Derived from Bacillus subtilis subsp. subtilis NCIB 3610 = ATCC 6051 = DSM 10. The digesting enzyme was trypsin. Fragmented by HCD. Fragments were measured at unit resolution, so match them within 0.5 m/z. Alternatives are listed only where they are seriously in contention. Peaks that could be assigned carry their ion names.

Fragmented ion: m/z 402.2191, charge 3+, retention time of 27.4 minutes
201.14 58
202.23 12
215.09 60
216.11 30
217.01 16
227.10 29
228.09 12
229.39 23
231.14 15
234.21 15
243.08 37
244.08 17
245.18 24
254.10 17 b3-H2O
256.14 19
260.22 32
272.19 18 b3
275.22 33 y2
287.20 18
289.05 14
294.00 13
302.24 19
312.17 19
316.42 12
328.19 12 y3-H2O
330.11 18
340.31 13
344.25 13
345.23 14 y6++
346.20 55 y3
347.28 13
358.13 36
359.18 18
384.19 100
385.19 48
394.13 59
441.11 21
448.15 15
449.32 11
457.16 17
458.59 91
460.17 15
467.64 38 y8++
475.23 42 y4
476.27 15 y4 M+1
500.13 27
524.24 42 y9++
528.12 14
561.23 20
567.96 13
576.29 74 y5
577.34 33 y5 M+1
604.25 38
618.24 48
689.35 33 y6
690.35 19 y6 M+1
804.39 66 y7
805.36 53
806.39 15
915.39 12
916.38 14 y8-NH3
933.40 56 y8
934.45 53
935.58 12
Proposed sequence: ASLEDLTEAKK
Certainty: 99%
Alternative assignments: none
Share of listed intensity explained: 31% | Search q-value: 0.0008 | Neutral mass: 1203.635 Da | Order not shown by the fragments: A1-S2